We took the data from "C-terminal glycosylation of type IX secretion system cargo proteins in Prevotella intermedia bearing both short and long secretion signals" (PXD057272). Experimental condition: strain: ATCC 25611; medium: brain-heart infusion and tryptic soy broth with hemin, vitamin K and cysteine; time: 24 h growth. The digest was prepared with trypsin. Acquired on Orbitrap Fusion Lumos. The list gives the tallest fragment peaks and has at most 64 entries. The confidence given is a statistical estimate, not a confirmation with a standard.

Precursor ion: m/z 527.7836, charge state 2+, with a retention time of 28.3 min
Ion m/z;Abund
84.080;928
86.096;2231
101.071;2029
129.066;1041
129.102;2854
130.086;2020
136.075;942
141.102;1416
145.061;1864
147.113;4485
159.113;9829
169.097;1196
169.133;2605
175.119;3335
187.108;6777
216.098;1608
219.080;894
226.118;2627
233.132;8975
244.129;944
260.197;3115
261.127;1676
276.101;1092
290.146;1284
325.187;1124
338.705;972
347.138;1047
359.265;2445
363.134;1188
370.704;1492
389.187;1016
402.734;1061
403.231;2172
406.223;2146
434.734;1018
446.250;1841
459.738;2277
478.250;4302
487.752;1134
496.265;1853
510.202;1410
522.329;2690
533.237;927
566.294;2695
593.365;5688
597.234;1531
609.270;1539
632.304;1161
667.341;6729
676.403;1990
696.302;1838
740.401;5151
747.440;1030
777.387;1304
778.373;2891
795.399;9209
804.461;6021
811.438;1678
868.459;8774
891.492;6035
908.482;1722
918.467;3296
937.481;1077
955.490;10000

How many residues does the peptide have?
Residues: 10.

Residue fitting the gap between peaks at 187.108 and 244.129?
Difference 57.021, in line with glycine (G) (residue mass 57.021).

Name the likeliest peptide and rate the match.
VSGAM[+15.9949]AYVLK, 0.99

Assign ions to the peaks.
[(147.11, "y1"), (260.20, "y2"), (359.27, "y3"), (522.33, "y4"), (593.37, "y5"), (740.40, "y6"), (370.70, "y6++"), (811.44, "y7"), (406.22, "y7++"), (868.46, "y8"), (434.73, "y8++"), (955.49, "y9"), (478.25, "y9++"), (187.11, "b2"), (244.13, "b3"), (533.24, "b6"), (696.30, "b7"), (129.10, "y1-H2O"), (130.09, "y1-NH3"), (676.40, "y6-CH4SO"), (338.71, "y6-CH4SO++"), (747.44, "y7-CH4SO"), (804.46, "y8-CH4SO"), (402.73, "y8-CH4SO++"), (891.49, "y9-CH4SO"), (937.48, "y9-H2O"), (446.25, "y9-CH4SO++"), (169.10, "b2-H2O"), (226.12, "b3-H2O"), (632.30, "b7-CH4SO"), (159.11, "a2"), (101.07, "int(GA-CO)"), (129.07, "int(GA)"), (145.06, "int(SG)"), (216.10, "int(SGA)"), (219.08, "int(AM[+15.9949])"), (276.10, "int(GAM[+15.9949])"), (347.14, "int(GAM[+15.9949]A)"), (363.13, "int(SGAM[+15.9949])"), (84.08, "immonium K-NH3"), (86.10, "immonium L/I"), (136.08, "immonium Y")]
Looks chimeric with: M[+15.9949]LQTYIDR (2+, m/z 528.26): y1 175.12, b2 261.13, y2 290.15, b3 389.19, y3 403.23, y4 566.29, y5 667.34, y6 795.40, y7 908.48